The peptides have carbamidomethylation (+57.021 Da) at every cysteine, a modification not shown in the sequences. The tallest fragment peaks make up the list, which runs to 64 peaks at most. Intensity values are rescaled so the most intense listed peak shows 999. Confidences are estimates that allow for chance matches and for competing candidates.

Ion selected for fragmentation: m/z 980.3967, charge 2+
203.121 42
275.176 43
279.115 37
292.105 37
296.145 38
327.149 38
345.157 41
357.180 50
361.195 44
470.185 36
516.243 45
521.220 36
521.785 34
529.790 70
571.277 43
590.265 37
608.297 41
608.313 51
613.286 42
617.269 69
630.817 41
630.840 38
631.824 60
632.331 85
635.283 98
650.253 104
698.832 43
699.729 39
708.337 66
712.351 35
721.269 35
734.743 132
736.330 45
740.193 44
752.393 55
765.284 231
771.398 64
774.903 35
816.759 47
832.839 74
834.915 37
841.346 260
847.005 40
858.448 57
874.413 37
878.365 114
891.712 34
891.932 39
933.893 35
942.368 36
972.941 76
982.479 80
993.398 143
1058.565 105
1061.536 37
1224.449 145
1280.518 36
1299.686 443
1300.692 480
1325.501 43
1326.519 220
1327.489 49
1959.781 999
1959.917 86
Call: FMADGLTCADIDECEGR (prob. 0.99)
Calculated mass: 1958.7808 Da
Precursor error: -1.0 ppm
Protein match: Very low-density lipoprotein receptor-like (lrp13, A0A8C9ZWA4)
Residues: 482-498
Order taken from the database: F1-M2, A3-L6, C8-A9, C14-R17
Fragment assignments:
m/z 279.115: b2
m/z 521.220: y4
m/z 617.269: b6-H2O
m/z 635.283: b6
m/z 650.253: y5
m/z 708.337: a7
m/z 736.330: b7
m/z 765.284: y6
m/z 832.839: y15-NH3++
m/z 841.346: y15++
m/z 878.365: y7
m/z 993.398: y8
m/z 1224.449: y10
m/z 1325.501: y11
m/z 1959.781: prec

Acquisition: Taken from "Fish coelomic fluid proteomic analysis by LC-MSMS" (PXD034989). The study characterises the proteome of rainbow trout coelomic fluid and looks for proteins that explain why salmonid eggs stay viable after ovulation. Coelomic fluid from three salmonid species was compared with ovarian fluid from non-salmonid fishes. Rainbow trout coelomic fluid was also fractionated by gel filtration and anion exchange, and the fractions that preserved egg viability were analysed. Proteolysis was carried out with trypsin. The peptides were measured on timsTOF Pro.